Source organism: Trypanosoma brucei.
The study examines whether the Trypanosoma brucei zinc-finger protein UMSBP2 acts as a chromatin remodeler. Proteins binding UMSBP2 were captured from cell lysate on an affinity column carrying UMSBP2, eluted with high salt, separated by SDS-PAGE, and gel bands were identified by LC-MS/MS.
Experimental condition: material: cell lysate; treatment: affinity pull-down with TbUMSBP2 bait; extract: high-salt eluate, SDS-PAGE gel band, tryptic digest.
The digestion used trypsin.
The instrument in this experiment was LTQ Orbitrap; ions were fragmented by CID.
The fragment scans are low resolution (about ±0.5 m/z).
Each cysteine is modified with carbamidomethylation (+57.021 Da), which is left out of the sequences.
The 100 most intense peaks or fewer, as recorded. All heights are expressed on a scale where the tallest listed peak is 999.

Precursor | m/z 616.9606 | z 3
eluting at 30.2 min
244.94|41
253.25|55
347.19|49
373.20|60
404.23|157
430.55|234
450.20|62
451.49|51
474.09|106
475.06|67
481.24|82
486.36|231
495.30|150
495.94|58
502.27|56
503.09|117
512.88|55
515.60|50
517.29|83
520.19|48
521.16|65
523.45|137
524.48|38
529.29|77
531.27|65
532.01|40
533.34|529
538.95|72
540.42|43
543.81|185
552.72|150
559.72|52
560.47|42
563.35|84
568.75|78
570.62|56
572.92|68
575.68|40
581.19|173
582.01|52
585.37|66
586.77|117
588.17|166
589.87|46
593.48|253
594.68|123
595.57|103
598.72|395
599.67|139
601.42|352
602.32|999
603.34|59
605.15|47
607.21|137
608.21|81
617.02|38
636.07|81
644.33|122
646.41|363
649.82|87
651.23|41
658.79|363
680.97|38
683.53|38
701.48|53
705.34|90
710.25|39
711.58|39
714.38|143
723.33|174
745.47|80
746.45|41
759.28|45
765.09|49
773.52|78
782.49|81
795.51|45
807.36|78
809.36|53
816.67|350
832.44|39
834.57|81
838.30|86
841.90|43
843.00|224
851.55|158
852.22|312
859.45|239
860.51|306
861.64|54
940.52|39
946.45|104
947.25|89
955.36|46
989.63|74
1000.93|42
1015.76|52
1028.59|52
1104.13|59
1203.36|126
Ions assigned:
404.23 → y3 +WAK
533.34 → y4 +E
646.41 → y5 +I
745.47 → y6 +V
860.51 → y7 +D
989.63 → y8 +E
644.33 → b6
759.28 → b7 +D
552.72 → b10^2 +TED
602.32 → b11^2 +V
658.79 → b12^2 +I
723.33 → b13^2 +E
816.67 → b14^2 +W
852.22 → b15^2 +A
543.81 → b10-H2O^2
593.48 → b11-H2O^2
649.82 → b12-H2O^2
714.38 → b13-H2O^2
843.00 → b15-H2O^2
486.36 → b9-H2O^2 or y8-H2O^2
495.30 → b9^2 or y8^2
746.45 → y6 M+1
861.64 → y7 M+1
Peptide matches: {"RADTAEDTEDVIEWAK": "firm"}
Monoisotopic mass: 1847.8537 Da | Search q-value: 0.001 | Organism: Trypanosoma brucei | Order not fixed by the main ion series: R1-E6